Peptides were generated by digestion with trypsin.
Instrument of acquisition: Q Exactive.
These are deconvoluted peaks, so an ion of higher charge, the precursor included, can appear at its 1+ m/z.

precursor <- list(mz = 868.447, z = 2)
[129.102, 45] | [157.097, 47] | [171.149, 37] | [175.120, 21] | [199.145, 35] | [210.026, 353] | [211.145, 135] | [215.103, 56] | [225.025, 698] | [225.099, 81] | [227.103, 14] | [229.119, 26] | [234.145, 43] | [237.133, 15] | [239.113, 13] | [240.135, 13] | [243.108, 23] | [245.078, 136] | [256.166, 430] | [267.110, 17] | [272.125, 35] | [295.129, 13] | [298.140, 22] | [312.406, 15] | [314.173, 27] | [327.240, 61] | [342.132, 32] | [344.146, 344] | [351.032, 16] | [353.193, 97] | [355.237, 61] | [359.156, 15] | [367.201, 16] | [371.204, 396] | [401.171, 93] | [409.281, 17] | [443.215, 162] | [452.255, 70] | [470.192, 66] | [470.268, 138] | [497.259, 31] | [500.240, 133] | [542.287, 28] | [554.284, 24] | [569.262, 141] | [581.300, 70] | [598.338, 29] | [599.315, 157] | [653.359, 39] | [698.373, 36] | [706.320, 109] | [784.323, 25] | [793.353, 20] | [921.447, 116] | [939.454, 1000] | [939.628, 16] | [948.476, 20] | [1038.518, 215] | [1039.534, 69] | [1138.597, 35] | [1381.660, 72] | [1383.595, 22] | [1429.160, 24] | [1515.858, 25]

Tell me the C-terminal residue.
Lysine, K.

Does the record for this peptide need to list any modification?
No, none to report.

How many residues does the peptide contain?
It has 16 residues.

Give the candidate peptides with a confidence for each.
VGVVDEVVPEDQVHSK [firm, 99%]

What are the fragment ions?
y2 at 234.145, y3 at 371.204, y5 at 598.338, y8 at 939.454, y9 at 1038.518, y12 at 1381.660, b2 at 157.097, b3 at 256.166, b4 at 355.237, b5 at 470.268, b7 at 698.373, y3-H2O at 353.193, y8-H2O at 921.447, b5-H2O at 452.255, b6-H2O at 581.300, a2 at 129.102, a4 at 327.240, int(VV-CO) at 171.149, int(VV) at 199.145, int(VD) at 215.103, int(HS) at 225.099, int(PE) at 227.103, int(EV) at 229.119, int(VH) at 237.133, int(DE) at 245.078, int(VVD) at 314.173, int(PED) at 342.132, int(VDE) at 344.146, int(VVDE) at 443.215, int(PEDQ) at 470.192, int(PEDQV) at 569.262, int(PEDQVH) at 706.320